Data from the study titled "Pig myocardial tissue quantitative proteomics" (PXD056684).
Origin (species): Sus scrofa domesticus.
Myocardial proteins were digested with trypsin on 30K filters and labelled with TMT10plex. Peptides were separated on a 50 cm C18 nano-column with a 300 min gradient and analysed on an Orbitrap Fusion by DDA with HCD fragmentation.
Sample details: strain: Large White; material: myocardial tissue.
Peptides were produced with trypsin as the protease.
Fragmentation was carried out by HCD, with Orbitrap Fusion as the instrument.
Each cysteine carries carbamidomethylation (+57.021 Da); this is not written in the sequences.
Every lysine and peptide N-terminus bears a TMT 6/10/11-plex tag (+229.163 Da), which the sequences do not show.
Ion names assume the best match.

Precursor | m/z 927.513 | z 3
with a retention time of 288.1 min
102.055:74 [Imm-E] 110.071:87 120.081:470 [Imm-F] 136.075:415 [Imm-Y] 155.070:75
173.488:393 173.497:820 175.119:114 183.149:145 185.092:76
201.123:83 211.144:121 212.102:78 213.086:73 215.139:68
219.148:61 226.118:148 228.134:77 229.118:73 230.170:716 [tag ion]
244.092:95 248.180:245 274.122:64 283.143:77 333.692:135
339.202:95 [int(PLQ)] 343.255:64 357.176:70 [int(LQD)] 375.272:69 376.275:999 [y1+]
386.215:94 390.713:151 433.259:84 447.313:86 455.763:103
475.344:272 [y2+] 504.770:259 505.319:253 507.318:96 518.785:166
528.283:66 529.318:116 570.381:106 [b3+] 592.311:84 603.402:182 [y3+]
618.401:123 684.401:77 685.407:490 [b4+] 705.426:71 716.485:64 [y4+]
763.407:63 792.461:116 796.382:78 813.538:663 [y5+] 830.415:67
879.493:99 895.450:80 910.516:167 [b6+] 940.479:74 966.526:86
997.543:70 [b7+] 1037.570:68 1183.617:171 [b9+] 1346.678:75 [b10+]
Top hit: VLQDPQSGEYFVFDLPLQVK (confident)
Molecular formula: C125[13C]8H204N26[15N]2O36 | Calculated mass: 2779.5202 Da | Bonds covered: 11 of 19 | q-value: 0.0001 | Stretches of unproven order: V1-Q3, P5-Q6, G8-E9, F11-L15